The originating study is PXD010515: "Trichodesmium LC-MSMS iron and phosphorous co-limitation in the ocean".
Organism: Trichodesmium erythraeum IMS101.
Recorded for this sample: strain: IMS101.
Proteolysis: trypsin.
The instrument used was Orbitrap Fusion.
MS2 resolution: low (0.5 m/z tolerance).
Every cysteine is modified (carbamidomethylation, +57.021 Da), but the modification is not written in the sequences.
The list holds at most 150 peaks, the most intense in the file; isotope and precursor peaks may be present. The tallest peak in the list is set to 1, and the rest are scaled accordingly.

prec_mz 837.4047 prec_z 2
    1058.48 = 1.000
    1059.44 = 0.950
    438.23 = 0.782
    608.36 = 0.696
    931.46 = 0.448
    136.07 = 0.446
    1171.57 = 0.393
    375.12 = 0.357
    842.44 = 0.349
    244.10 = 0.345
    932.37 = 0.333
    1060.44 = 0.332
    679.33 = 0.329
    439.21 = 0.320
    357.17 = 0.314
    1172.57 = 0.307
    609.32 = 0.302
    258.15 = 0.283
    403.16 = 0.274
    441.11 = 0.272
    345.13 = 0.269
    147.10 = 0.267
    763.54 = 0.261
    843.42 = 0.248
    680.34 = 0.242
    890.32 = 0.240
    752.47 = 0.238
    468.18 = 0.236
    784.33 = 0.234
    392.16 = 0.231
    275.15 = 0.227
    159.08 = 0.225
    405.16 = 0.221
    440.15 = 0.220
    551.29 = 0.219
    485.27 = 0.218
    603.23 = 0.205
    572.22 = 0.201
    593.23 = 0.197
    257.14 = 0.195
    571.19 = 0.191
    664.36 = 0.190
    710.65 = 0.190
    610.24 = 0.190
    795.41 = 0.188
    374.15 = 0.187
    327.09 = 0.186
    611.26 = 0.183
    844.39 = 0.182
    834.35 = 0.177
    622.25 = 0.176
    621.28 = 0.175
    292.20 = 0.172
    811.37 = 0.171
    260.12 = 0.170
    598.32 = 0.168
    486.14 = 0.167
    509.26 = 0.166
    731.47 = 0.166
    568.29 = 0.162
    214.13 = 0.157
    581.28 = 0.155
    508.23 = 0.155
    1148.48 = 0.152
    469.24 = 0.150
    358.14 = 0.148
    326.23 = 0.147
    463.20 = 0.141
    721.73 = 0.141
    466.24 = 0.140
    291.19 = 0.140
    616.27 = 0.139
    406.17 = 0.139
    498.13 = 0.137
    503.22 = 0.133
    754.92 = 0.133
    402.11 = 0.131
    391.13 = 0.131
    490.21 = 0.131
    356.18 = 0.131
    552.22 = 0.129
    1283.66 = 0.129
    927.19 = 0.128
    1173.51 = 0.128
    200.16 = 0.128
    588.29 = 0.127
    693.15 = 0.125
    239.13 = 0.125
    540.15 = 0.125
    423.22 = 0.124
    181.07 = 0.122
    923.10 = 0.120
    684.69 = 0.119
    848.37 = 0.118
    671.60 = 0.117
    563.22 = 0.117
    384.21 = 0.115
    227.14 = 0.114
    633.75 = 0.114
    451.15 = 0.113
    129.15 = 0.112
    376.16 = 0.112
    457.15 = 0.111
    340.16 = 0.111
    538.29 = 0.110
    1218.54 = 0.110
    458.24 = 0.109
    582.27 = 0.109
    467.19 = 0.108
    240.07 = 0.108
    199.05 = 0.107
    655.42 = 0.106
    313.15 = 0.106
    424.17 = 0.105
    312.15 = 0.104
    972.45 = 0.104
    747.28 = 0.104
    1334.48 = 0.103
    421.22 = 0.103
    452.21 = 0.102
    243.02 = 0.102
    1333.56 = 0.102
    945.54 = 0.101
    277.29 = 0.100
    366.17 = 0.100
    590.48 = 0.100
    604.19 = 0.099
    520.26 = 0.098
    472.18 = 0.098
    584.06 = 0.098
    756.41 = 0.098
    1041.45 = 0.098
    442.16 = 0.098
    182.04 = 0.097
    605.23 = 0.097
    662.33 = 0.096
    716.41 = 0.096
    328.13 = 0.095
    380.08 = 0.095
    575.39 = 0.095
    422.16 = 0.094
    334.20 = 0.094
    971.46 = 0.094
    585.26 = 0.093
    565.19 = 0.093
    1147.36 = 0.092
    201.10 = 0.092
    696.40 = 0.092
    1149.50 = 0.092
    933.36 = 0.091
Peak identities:
y1 +K 147.10
y2 +Q 275.15
y3 +Y 438.23
y4 +L 551.29
y5 +G 608.36
y6 +A 679.33
y7 +Y 842.44
y8 +E 971.46
y9 +S 1058.48
y10 +I 1171.57
b2 +TG 159.08
b3 +T 260.12
b4 +D 375.12
b5 +Q 503.22
b6 +I 616.27
y2-H2O 257.14
y2-NH3 258.15
y3-NH3 421.22
y6-NH3 662.33
y9-NH3 1041.45
b4-H2O 357.17
b5-H2O 485.27
b6-H2O 598.32
b12-H2O 1218.54
a6 588.29
imm Y 136.07
b4 M+1 376.16
y3 M+1 439.21
y5 M+1 609.32
y10 M+1 1172.57
Plausible peptides:
1) TGTDQISEYAGLYQK (confident)
Modifications: none
Calculated mass: 1672.7944 Da
Mass error: +0.2 ppm
Explained intensity: 31%
Backbone bonds with an ion: 13 of 14
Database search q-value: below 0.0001
Source protein: NAD(P)H-quinone oxidoreductase subunit 2 (ndhB, Q111U1)
Position in protein: 360-374